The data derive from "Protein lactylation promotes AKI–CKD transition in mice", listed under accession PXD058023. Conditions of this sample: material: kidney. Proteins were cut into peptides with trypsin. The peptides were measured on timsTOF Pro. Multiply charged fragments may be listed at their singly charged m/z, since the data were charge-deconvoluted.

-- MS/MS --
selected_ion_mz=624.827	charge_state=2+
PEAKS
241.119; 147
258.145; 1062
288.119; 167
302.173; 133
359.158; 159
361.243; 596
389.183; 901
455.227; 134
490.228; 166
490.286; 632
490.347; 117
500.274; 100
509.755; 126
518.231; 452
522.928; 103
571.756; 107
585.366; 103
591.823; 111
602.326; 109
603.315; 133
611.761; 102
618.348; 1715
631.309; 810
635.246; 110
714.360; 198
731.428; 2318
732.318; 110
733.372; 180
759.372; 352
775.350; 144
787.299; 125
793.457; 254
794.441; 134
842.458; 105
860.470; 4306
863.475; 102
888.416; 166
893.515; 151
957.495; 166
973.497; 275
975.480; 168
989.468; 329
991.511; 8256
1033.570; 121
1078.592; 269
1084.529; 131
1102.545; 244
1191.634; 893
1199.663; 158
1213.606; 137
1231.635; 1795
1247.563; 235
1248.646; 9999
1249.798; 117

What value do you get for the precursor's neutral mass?
Take the m/z, subtract 1.00728, multiply what remains by 2, and you get 1247.639 Da.

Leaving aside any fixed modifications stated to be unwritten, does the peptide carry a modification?
Yes. Mods: lactylation on K2.

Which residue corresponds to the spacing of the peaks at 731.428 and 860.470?
Gap of 129.042 observed, consistent with residue mass 129.043 for glutamate (E).

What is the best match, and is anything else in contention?
#1 GK(+72.02)MELQETIK | 0.90

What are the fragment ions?
361.243 is y3, 490.286 is y4, 618.348 is y5, 731.428 is y6, 860.470 is y7, 991.511 is y8, 1191.634 is y9, 258.145 is b2, 389.183 is b3, 518.231 is b4, 631.309 is b5, 759.372 is b6, 888.416 is b7, 989.468 is b8, 1102.545 is b9, 842.458 is y7-18, 973.497 is y8-18, 241.119 is b2-17, 1084.529 is b9-18, 603.315 is a5, 1248.646 is parent, 359.158 is int(QET)

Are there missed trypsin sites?
Zero.